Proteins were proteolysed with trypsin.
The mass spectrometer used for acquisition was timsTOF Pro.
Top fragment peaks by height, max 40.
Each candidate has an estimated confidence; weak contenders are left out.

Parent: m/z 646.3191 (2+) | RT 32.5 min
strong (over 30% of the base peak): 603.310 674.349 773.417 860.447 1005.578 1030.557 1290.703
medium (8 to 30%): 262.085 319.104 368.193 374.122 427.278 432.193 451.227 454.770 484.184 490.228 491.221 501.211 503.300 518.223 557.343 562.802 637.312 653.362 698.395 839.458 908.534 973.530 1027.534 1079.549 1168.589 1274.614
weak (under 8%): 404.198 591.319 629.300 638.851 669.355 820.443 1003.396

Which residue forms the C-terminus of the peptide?
Arginine (R).

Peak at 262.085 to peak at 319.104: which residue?
With a residue mass of 57.021, glycine (G) matches the gap of 57.019.

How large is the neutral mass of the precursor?
1290.624 Da; that is (m/z − 1.00728) times 2.

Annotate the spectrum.
b(2)+ 262.085; b(3)+ 319.104; b(4)-CH4SO+ 368.193; a(4)+ 404.198; b(4)+ 432.193; y(4)+ 490.228; b(5)-H2O+ 501.211; y(5)+ 603.310; precursor-H2O++ 637.312; y(6)+ 674.349; y(7)+ 773.417; y(8)+ 860.447; y(9)+ 973.530; y(10)+ 1030.557

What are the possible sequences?
* M(ox)NGLSVALDEAR [99%]

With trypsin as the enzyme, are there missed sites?
No site was missed.

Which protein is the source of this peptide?
Triosephosphate isomerase (tpiA, Q9A733), residues 18 to 29.